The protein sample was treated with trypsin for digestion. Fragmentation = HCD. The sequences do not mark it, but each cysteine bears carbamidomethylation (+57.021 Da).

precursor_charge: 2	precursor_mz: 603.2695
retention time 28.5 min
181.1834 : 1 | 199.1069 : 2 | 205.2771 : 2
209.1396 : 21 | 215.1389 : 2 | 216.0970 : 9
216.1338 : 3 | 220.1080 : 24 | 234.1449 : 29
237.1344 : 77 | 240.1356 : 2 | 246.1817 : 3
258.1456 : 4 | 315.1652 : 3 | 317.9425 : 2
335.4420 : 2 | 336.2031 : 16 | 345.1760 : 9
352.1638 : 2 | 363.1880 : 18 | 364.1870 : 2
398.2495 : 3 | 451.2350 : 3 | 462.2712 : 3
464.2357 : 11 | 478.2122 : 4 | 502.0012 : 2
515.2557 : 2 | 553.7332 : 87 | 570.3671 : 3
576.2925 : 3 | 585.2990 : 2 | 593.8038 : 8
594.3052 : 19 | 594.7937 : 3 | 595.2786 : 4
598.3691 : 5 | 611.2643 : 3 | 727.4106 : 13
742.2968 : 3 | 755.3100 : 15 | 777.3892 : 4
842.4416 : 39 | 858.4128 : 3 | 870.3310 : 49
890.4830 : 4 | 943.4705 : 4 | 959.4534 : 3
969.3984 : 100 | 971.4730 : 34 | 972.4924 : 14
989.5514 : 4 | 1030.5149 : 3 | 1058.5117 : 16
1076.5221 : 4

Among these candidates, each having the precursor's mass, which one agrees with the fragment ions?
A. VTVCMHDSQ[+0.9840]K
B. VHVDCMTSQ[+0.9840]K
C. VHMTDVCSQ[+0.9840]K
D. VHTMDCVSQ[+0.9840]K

Answer: B, VHVDCMTSQ[+0.9840]K. For the b and y ions, the match counts are 3 for A, 12 for B, 4 for C and 4 for D.

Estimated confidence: near certain
Peak assignments: 209.1396 = a(2) | 237.1344 = b(2) | 258.1456 = y(2)-18 | 336.2031 = b(3) | 345.1760 = y(3)-18 | 352.1638 = HVD internal | 363.1880 = y(3) | 451.2350 = b(4) | 464.2357 = y(4) | 553.7332 = y(9)^2 | 595.2786 = y(5) | 611.2643 = b(5) | 742.2968 = b(6) | 755.3100 = y(6) | 870.3310 = y(7) | 969.3984 = y(8)